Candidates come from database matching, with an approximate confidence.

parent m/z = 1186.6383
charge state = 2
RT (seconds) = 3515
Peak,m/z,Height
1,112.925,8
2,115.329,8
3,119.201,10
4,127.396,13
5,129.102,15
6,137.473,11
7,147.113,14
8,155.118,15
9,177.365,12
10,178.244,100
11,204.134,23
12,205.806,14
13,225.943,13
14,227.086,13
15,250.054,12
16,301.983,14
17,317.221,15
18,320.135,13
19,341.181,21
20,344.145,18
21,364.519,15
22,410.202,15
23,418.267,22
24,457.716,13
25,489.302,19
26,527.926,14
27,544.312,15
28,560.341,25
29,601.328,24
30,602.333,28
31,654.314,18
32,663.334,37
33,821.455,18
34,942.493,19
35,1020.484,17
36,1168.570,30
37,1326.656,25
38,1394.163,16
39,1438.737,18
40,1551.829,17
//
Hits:
1. (+26.02)-KADSPETTINLELLFNAATLGK, tentative
Observed mass: 2371.262 Da
Assignments: 129.102 y1-18 | 147.113 y1 | 155.118 b1 | 204.134 y2 | 317.221 y3 | 341.181 b3 | 410.202 b4-18 | 418.267 y4 | 489.302 y5 | 560.341 y6 | 654.314 b6 | 663.334 b12(2+) | 821.455 y8 | 942.493 b17(2+) | 1438.737 b13 | 1551.829 b14

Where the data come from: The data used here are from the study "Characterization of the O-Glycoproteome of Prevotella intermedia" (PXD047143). The sample is from Prevotella intermedia ATCC 25611 = DSM 20706. Experimental condition: strain: ATCC 25611. The peptides come from proteins digested with trypsin. Note that the instrument was Orbitrap Fusion Lumos.